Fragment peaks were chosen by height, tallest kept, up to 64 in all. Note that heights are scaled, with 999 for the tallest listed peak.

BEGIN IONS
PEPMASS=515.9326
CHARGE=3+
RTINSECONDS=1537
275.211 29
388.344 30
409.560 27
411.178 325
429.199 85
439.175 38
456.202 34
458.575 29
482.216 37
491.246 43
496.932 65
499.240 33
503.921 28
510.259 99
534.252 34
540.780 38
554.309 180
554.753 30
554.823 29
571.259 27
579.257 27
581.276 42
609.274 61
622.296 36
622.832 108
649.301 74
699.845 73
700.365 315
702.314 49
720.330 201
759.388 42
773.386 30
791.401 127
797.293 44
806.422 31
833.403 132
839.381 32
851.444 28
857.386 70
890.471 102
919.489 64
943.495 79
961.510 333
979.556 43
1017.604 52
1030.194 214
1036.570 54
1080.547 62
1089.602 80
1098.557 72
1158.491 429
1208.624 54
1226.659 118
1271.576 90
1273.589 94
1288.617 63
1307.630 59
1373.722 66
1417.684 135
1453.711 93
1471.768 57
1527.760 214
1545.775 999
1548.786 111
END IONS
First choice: GN(-17.03)FHAVYRDDLKK
How sure: favoured, 70%
Observed mass: 1544.776 Da
Peaks accounted for:
m/z 275.211: y2
m/z 411.178: a4
m/z 439.175: b4
m/z 510.259: parent-NH3+++
m/z 554.309: y9++
m/z 581.276: a6
m/z 609.274: b6
m/z 622.832: y10++
m/z 773.386: parent++
m/z 919.489: y7-H2O
m/z 1036.570: y8
m/z 1089.602: y9-H2O
m/z 1158.491: b10
m/z 1226.659: y10-H2O
m/z 1271.576: b11
m/z 1373.722: y11-H2O
m/z 1545.775: parent

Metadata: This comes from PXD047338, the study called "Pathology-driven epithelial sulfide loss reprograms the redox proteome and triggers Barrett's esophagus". Derived from Homo sapiens. The digestion used trypsin. Which instrument? timsTOF Pro 2.